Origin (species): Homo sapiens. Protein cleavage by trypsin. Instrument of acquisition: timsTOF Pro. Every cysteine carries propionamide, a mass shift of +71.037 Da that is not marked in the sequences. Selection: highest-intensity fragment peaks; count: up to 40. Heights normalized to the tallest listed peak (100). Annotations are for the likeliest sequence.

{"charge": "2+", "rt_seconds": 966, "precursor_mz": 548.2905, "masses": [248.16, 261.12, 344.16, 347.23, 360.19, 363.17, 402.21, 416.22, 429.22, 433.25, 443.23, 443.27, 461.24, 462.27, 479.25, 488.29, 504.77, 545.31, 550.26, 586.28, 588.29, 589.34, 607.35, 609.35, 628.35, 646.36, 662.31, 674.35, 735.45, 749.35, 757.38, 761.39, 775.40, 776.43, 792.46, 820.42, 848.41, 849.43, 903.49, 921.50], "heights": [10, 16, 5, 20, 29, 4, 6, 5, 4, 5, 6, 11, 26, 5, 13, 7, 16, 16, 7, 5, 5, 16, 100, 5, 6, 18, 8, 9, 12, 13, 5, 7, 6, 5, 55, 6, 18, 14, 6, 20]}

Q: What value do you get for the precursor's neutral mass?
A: It is 1094.566 Da, since (m/z − 1.00728) × 2 gives that value.

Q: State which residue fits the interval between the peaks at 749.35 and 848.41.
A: The peaks are 99.06 apart, matching valine (V) with residue mass 99.07.

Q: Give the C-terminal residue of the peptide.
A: Residue: lysine (K).

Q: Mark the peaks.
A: y2+ (248.16), y3+ (347.23), y5+ (607.35), y6+ (735.45), y7+ (792.46), y8+ (921.50), y9++ (504.77), b6+ (586.28), b7+ (749.35), b8+ (848.41), y5-H2O+ (589.34), y8-H2O+ (903.49), a8+ (820.42), internal PY (261.12), internal PYV (360.19), internal PYVT (461.24), internal KPYV (488.29)

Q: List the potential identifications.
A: SSEGKPYVTK
Reliability: 99%

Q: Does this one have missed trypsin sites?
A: No site was missed.